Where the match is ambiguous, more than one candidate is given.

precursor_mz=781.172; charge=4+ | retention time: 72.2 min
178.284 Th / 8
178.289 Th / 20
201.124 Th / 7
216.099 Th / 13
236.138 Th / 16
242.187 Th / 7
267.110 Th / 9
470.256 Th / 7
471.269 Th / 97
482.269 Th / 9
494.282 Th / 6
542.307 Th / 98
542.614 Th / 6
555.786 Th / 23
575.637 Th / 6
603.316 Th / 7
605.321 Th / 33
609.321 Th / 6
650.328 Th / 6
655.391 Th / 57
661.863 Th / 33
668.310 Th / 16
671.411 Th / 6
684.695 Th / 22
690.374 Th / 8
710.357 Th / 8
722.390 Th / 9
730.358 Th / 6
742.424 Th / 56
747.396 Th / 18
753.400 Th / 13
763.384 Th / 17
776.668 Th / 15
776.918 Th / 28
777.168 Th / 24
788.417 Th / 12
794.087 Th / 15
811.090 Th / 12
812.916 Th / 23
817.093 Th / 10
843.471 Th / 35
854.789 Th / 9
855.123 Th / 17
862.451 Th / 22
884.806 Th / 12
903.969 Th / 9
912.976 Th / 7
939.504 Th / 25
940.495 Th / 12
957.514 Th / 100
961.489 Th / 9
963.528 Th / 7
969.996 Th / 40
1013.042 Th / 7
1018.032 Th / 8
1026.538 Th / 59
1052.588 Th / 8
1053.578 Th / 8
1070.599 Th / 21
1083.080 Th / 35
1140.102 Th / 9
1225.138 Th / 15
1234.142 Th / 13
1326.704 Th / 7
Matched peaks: 471.27 -> y4, 236.14 -> y4^2+, 542.31 -> y5 +A, 655.39 -> y6 +I, 742.42 -> y7 +S, 843.47 -> y8 +T, 957.51 -> y9 +N, 1070.60 -> y10 +I, 650.33 -> b6, 963.53 -> b9 +LSL, 482.27 -> b9^2+, 555.79 -> b10^2+ +M[Oxidation], 605.32 -> b11^2+ +V, 661.86 -> b12^2+ +L, 690.37 -> b13^2+ +G, 747.40 -> b14^2+ +N, 812.92 -> b15^2+ +M, 862.45 -> b16^2+ +V, 912.98 -> b17^2+ +T, 970.00 -> b18^2+ +N, 1026.54 -> b19^2+ +L, 684.70 -> b19^3+, 1083.08 -> b20^2+ +I, 722.39 -> b20^3+, 1140.10 -> b21^2+ +N, 794.09 -> b22^3+ +T, 1234.14 -> b23^2+ +S, 940.50 -> b27^3+, 939.50 -> y9-H2O, 470.26 -> y9-H2O^2+, 1052.59 -> y10-H2O, 1053.58 -> y10-NH3, 903.97 -> b17-H2O^2+, 961.49 -> b18-NH3^2+, 1018.03 -> b19-NH3^2+, 1225.14 -> b23-H2O^2+, 776.67 -> prec-H2O^4+, 776.92 -> prec-NH3^4+, 201.12 -> LS internal, 216.10 -> TN internal, 777.17 -> prec-NH3^4+ isotope
Candidates, best first:
#1 HKAPTDLSLM[Oxidation]VLGNMVTNLINTSIAPAQR | 99%
Mods: oxidation on M10; Bond coverage: 19 of 28; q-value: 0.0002; Organism: Escherichia coli; Order not shown by the fragments: H1-D6, L7-L9, P26-A27, Q28-R29

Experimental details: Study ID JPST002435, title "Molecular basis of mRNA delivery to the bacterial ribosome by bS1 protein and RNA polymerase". The material is from Escherichia coli. Sample conditions: fraction: peptide SEC fraction 6. Proteins were proteolysed with trypsin. Instrument used: Orbitrap Fusion Lumos. Fragmentation used: HCD.